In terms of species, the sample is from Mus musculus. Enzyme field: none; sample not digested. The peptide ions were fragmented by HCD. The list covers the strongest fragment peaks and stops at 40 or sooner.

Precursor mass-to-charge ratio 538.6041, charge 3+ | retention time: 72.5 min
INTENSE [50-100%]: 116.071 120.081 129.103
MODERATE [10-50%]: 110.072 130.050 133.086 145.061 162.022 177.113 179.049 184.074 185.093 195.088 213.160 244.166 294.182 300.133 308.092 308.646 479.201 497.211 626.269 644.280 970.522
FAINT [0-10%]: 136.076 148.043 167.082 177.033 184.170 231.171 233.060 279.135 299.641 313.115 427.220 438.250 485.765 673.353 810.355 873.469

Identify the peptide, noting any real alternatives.
GHTNSFPSLENSVKP (99%)

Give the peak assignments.
110.07 = imm(H); 116.07 = y1; 120.08 = imm(F); 167.08 = int(PS-18); 185.09 = int(PS); 195.09 = b2; 244.17 = y2; 427.22 = int(PSLE); 479.20 = b5-18; 485.77 = y9^2; 497.21 = b5; 626.27 = b6-18; 644.28 = b6; 673.35 = y6; 810.36 = b8-18; 873.47 = y8; 970.52 = y9

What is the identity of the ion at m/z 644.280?
m/z 644.280 is b6: the first 6 residues (GHTNSF), charge 1+.